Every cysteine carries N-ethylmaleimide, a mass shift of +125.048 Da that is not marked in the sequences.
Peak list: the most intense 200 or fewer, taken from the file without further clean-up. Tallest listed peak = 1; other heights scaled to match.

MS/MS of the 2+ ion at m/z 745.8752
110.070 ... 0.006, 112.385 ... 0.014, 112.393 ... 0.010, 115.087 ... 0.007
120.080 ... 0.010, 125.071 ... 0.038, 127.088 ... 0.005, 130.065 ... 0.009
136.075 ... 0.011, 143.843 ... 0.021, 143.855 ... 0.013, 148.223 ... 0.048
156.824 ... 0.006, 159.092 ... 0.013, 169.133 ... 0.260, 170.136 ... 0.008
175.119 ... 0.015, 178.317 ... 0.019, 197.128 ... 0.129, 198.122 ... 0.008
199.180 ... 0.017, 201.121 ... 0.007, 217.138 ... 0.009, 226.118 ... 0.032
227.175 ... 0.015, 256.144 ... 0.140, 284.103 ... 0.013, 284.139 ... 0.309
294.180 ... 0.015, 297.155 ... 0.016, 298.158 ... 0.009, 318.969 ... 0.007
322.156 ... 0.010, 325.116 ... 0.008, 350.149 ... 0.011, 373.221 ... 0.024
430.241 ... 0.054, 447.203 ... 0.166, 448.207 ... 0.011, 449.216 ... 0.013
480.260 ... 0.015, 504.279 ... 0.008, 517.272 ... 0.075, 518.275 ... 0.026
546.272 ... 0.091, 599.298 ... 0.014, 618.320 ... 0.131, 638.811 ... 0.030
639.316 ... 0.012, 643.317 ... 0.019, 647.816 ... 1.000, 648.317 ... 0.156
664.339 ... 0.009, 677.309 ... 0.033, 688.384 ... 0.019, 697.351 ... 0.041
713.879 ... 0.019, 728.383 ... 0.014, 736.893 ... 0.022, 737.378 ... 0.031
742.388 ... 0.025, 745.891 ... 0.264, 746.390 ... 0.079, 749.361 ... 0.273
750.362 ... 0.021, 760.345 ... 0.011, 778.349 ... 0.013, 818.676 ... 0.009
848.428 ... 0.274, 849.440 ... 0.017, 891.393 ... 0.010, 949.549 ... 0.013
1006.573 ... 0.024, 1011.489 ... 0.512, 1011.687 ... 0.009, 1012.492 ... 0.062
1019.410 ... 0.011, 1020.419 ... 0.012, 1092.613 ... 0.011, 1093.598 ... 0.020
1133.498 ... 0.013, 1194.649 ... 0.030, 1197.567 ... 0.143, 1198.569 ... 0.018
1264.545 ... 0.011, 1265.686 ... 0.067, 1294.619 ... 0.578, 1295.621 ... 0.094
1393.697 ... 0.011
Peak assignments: 647.82 = y(11)²⁺, 1294.62 = y(11), 1011.49 = y(9), 284.14 = internal-PW, 848.43 = y(8), 749.36 = y(7), 169.13 = a(2), 447.20 = internal-PWY, 648.32 = y(11)²⁺ M+1, 1197.57 = y(10), 256.14 = internal-PW-CO, 618.32 = y(6), 197.13 = b(2), 1295.62 = y(11) M+1, 546.27 = internal-VPWY, 517.27 = y(5), 1012.49 = y(9) M+1, 430.24 = y(4), 697.35 = y(12)²⁺, 677.31 = internal-PWYVM, 638.81 = y(11)-H2O²⁺, 518.28 = y(5) M+1, 742.39 = b(6), 373.22 = y(3), 750.36 = y(7) M+1, 643.32 = b(5), 1198.57 = y(10) M+1, 175.12 = y(1), 294.18 = b(3), 480.26 = b(4), 159.09 = imm(W), 449.22 = internal-WYV, 639.32 = y(11)-H2O²⁺ M+1, 350.15 = internal-WY, 448.21 = internal-PWY M+1, 136.08 = imm(Y), 1393.70 = y(12), 322.16 = internal-WY-CO, 170.14 = a(2) M+1
Rank 1: PVPWYVMTSGPTR
Posterior probability: 0.99
Theoretical neutral mass: 1489.7388 Da
Error: -2.0 ppm
Bond coverage: 11 of 12
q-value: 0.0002
Order not shown by the fragments: P11-T12

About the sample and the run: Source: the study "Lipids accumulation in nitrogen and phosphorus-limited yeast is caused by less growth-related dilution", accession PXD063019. Organisms in this study: Yarrowia lipolytica and Rhodotorula toruloides. Conditions of this sample: strain: IFO0880; material: cells; method: label-free data-dependent acquisition, Orbitrap Fusion Lumos. Proteins were digested with trypsin. Fragmentation technique: HCD.